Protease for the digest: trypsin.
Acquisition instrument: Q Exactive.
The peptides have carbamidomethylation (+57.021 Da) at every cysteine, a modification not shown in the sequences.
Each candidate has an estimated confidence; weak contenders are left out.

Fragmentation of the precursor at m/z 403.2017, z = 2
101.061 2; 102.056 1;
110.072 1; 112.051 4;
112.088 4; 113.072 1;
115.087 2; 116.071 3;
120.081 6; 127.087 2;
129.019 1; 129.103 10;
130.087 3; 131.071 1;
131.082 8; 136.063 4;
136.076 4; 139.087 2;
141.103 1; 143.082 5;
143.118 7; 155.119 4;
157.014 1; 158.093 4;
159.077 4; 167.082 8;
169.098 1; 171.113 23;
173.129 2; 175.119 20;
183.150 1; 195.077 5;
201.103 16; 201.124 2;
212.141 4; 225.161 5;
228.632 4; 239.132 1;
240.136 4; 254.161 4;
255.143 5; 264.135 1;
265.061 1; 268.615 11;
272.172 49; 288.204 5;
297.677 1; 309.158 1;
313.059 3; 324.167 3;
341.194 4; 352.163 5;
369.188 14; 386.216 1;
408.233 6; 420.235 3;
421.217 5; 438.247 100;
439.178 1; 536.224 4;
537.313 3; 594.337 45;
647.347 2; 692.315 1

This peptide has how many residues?
It has 7 residues.

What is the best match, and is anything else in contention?
IGVPS(+79.97)PR - 99%

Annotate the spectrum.
438.247 is y4-H3PO4 | 272.172 is y2 | 594.337 is y6-H3PO4 | 171.113 is b2 | 175.119 is y1 | 268.615 is y4 2+ | 143.118 is a2 | 255.143 is y2-NH3 | 158.093 is y1-NH3 | 254.161 is y2-H2O | 112.088 is R-NH3 immonium | 536.224 is y4 | 341.194 is y3-H3PO4 | 537.313 is y5-H3PO4 | 265.061 is int. PS(+79.97) | 692.315 is y6

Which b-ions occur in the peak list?
b2.